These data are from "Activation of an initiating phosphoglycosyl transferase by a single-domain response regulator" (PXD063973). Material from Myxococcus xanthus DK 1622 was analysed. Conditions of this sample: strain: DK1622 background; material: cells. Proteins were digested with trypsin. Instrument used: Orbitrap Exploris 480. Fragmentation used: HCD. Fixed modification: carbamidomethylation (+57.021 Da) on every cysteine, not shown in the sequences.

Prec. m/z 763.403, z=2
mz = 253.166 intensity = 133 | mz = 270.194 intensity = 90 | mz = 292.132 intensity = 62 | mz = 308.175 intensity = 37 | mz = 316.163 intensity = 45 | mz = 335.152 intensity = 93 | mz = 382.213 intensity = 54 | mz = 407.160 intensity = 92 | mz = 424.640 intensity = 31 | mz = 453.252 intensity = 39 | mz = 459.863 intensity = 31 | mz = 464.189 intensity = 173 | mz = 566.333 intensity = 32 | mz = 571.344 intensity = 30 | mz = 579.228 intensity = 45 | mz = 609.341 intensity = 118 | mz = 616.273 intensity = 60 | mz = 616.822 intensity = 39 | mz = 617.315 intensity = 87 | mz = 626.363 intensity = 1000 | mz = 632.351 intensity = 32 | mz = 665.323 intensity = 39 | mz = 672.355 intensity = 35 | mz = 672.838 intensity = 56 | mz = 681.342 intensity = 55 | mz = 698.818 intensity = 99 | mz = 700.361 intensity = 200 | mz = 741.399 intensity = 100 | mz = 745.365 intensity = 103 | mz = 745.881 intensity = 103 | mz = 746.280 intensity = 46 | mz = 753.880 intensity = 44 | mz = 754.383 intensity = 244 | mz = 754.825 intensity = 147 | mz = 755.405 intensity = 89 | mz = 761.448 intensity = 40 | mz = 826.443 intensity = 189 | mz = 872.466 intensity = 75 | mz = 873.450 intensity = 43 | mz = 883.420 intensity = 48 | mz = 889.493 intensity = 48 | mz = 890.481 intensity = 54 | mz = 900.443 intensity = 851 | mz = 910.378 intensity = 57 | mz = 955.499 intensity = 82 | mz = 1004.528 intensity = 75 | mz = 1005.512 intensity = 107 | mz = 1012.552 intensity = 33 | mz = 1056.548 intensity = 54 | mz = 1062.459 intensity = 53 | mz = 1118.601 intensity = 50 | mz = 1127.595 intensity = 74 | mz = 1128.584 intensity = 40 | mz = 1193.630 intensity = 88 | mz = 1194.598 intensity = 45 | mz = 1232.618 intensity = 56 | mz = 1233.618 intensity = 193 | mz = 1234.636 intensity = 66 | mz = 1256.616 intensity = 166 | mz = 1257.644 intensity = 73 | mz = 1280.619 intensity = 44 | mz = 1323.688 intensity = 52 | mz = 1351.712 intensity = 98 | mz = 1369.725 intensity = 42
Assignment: LREATEAEPPVSAR, 99%
Calculated mass: 1524.7896 Da
Intensity explained: 49%
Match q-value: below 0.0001
Species: Myxococcus xanthus
Neutral mass: 1524.791 Da
Order taken from the database: L1-R2, E3-A4, P9-V11, S12-R14
Peak labels:
mz = 253.166 intensity = 133 annotation = b(2)-NH3 | mz = 270.194 intensity = 90 annotation = b(2) | mz = 292.132 intensity = 62 annotation = ? | mz = 308.175 intensity = 37 annotation = ? | mz = 316.163 intensity = 45 annotation = y(3)-NH3 | mz = 335.152 intensity = 93 annotation = ? | mz = 382.213 intensity = 54 annotation = b(3)-NH3 | mz = 407.160 intensity = 92 annotation = ? | mz = 424.640 intensity = 31 annotation = ? | mz = 453.252 intensity = 39 annotation = b(4)-NH3 | mz = 459.863 intensity = 31 annotation = ? | mz = 464.189 intensity = 173 annotation = ? | mz = 566.333 intensity = 32 annotation = ? | mz = 571.344 intensity = 30 annotation = ? | mz = 579.228 intensity = 45 annotation = ? | mz = 609.341 intensity = 118 annotation = y(6)-NH3 | mz = 616.273 intensity = 60 annotation = ? | mz = 616.822 intensity = 39 annotation = ? | mz = 617.315 intensity = 87 annotation = ? | mz = 626.363 intensity = 1000 annotation = y(6) | mz = 632.351 intensity = 32 annotation = ? | mz = 665.323 intensity = 39 annotation = ? | mz = 672.355 intensity = 35 annotation = ? | mz = 672.838 intensity = 56 annotation = ? | mz = 681.342 intensity = 55 annotation = ? | mz = 698.818 intensity = 99 annotation = ? | mz = 700.361 intensity = 200 annotation = b(6) | mz = 741.399 intensity = 100 annotation = ? | mz = 745.365 intensity = 103 annotation = ? | mz = 745.881 intensity = 103 annotation = ? | mz = 746.280 intensity = 46 annotation = ? | mz = 753.880 intensity = 44 annotation = ? | mz = 754.383 intensity = 244 annotation = ? | mz = 754.825 intensity = 147 annotation = ? | mz = 755.405 intensity = 89 annotation = y(7) | mz = 761.448 intensity = 40 annotation = ? | mz = 826.443 intensity = 189 annotation = y(8) | mz = 872.466 intensity = 75 annotation = ? | mz = 873.450 intensity = 43 annotation = ? | mz = 883.420 intensity = 48 annotation = b(8)-NH3 | mz = 889.493 intensity = 48 annotation = ? | mz = 890.481 intensity = 54 annotation = ? | mz = 900.443 intensity = 851 annotation = b(8) | mz = 910.378 intensity = 57 annotation = ? | mz = 955.499 intensity = 82 annotation = y(9) | mz = 1004.528 intensity = 75 annotation = ? | mz = 1005.512 intensity = 107 annotation = ? | mz = 1012.552 intensity = 33 annotation = ? | mz = 1056.548 intensity = 54 annotation = y(10) | mz = 1062.459 intensity = 53 annotation = ? | mz = 1118.601 intensity = 50 annotation = ? | mz = 1127.595 intensity = 74 annotation = ? | mz = 1128.584 intensity = 40 annotation = ? | mz = 1193.630 intensity = 88 annotation = b(11) | mz = 1194.598 intensity = 45 annotation = ? | mz = 1232.618 intensity = 56 annotation = ? | mz = 1233.618 intensity = 193 annotation = ? | mz = 1234.636 intensity = 66 annotation = ? | mz = 1256.616 intensity = 166 annotation = y(12) | mz = 1257.644 intensity = 73 annotation = ? | mz = 1280.619 intensity = 44 annotation = ? | mz = 1323.688 intensity = 52 annotation = ? | mz = 1351.712 intensity = 98 annotation = ? | mz = 1369.725 intensity = 42 annotation = ?